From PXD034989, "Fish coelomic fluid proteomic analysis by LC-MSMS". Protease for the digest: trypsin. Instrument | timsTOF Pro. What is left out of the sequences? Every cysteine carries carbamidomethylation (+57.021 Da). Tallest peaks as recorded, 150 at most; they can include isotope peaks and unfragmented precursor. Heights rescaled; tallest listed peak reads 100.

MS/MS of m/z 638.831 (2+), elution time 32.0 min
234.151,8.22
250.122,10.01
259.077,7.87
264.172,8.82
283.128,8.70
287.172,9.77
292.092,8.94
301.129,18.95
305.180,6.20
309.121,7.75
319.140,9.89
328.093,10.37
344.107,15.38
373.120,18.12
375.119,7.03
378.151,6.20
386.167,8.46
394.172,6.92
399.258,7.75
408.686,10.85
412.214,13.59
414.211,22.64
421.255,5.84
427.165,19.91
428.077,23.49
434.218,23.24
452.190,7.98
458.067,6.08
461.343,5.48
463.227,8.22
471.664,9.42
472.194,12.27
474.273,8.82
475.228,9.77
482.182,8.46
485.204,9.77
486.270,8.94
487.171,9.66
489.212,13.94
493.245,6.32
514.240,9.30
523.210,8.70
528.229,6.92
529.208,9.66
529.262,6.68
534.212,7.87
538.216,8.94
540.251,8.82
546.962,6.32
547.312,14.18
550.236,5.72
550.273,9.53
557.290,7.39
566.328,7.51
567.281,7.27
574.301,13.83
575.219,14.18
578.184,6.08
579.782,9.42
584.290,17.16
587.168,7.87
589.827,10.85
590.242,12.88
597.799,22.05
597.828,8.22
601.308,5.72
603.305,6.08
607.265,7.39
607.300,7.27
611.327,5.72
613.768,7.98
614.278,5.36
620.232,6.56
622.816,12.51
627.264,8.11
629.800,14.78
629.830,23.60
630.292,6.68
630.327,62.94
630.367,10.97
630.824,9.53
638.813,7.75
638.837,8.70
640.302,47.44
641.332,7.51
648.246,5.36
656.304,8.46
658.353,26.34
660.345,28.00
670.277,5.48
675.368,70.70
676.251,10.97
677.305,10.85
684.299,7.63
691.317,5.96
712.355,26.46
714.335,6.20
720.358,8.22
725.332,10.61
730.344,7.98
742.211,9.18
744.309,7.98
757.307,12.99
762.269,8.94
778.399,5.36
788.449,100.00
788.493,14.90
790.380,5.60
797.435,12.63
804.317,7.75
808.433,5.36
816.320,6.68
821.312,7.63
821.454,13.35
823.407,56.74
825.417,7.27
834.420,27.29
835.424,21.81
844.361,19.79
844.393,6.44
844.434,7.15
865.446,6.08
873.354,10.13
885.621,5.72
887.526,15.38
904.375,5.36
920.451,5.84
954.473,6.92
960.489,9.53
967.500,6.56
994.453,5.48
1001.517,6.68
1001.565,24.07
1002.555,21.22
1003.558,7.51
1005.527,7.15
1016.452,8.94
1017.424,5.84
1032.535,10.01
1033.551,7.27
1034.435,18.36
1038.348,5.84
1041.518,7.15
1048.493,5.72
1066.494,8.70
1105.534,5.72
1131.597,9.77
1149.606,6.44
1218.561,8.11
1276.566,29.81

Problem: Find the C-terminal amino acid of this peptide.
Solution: Lysine (K)

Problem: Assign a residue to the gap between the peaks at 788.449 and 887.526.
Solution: The step is 99.077; valine (V) has residue mass 99.068 and matches it.

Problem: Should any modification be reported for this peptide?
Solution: Yes, specifically oxidation on M2.

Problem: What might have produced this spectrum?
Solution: QM[Oxidation]NVIQIEASK
Reliability: 99%

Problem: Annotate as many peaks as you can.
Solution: 259.077 -> b2-NH3, 287.172 -> y3-H2O, 305.180 -> y3, 373.120 -> b3-NH3, 434.218 -> y4, 472.194 -> b4-NH3, 489.212 -> b4, 547.312 -> y5, 584.290 -> b5-H2O, 629.830 -> precursor-H2O(2+), 630.327 -> precursor-NH3(2+), 630.824 -> precursor-NH3(2+) 13C, 638.837 -> precursor(2+), 658.353 -> y6-NH3, 675.368 -> y6, 712.355 -> b6-H2O, 730.344 -> b6, 788.449 -> y7, 825.417 -> b7-H2O, 887.526 -> y8, 954.473 -> b8-H2O, 1001.565 -> y9

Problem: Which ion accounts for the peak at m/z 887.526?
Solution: The peak at m/z 887.526 belongs to y8, i.e. the last 8 residues (VIQIEASK), charge 1+.

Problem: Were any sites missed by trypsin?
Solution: Count: 0.

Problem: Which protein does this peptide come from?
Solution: B30.2/SPRY domain-containing protein (A0A673X401, Salmo trutta), residues 183 to 193; it is shared, with other genes numbering 2.